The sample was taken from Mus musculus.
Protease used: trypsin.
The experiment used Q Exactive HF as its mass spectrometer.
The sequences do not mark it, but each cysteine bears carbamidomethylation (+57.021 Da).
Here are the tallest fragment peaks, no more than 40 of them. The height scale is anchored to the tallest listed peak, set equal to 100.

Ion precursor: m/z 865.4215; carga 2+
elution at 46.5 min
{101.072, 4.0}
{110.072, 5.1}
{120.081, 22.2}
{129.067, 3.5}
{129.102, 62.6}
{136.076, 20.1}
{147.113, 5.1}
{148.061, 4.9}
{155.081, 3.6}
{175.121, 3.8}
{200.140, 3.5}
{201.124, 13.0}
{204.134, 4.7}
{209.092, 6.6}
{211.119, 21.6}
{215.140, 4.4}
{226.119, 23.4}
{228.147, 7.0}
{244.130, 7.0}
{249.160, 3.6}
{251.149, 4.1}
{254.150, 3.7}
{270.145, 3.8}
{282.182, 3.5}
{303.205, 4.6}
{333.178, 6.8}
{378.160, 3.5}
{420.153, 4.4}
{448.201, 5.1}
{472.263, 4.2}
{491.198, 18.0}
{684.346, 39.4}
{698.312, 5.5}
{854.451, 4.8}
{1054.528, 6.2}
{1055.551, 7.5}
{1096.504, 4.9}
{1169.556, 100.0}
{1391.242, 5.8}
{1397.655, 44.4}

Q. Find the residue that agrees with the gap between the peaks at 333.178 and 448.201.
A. Observed difference: 115.023. Matching residue: aspartate (D). Residue mass: 115.027.

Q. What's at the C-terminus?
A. Glutamate (E).

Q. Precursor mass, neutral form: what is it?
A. First m/z − 1.00728, then × 2: 1728.828 Da.

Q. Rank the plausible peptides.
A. ARPFPDGLAEDIDKGE
Probability correct: 0.99

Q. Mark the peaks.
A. 120.081 = imm. F; 148.061 = y_1; 211.119 = b_2-NH3; 228.147 = b_2; 244.130 = int(DK); 333.178 = y_3; 448.201 = y_4; 472.263 = b_4; 684.346 = b_6; 854.451 = b_8; 1054.528 = b_10; 1169.556 = b_11; 1397.655 = b_13